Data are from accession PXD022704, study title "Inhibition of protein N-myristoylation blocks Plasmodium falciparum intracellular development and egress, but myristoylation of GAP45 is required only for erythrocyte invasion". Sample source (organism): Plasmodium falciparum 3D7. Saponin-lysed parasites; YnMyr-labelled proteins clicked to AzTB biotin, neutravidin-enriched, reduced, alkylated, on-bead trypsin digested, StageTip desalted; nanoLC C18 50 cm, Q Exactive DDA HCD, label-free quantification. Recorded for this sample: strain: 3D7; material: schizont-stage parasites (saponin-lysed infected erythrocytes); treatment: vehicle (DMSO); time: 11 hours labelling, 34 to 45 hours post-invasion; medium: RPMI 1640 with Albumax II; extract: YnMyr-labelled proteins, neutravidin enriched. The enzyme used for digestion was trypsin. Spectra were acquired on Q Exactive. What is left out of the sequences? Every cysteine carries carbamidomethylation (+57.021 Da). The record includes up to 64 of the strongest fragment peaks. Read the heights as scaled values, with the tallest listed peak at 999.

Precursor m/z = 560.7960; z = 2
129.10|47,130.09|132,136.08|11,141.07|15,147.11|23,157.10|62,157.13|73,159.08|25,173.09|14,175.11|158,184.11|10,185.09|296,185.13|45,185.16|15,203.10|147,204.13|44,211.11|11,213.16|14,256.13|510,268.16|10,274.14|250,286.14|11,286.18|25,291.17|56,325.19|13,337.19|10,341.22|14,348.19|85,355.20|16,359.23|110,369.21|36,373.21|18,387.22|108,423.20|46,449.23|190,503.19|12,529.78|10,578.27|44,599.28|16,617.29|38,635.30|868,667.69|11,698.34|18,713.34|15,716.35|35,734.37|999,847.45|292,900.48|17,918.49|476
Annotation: 147.11 is y1, 204.13 is y2, 291.17 is y3, 348.19 is y4, 449.23 is y5, 578.27 is y6, 635.30 is y7, 734.37 is y8, 847.45 is y9, 918.49 is y10, 203.10 is b2, 274.14 is b3, 387.22 is b4, 129.10 is y1-18, 130.09 is y1-17, 617.29 is y7-18, 716.35 is y8-18, 900.48 is y10-18, 185.09 is b2-18, 256.13 is b3-18, 369.21 is b4-18, 175.11 is a2, 359.23 is a4, 141.07 is int(TG-18), 157.10 is int(VG), 157.13 is int(AI-28), 159.08 is int(TG), 173.09 is int(TA), 185.13 is int(AI), 185.16 is int(IV-28), 213.16 is int(IV), 268.16 is int(TAI-18), 286.14 is int(VGE), 286.18 is int(TAI), 341.22 is int(AIVG)
Sequences that fit:
1) TTAIVGETGSGK | very high, 99%
Monoisotopic mass: 1119.5772 Da
Backbone bonds with an ion: 10 of 11
Species: Plasmodium falciparum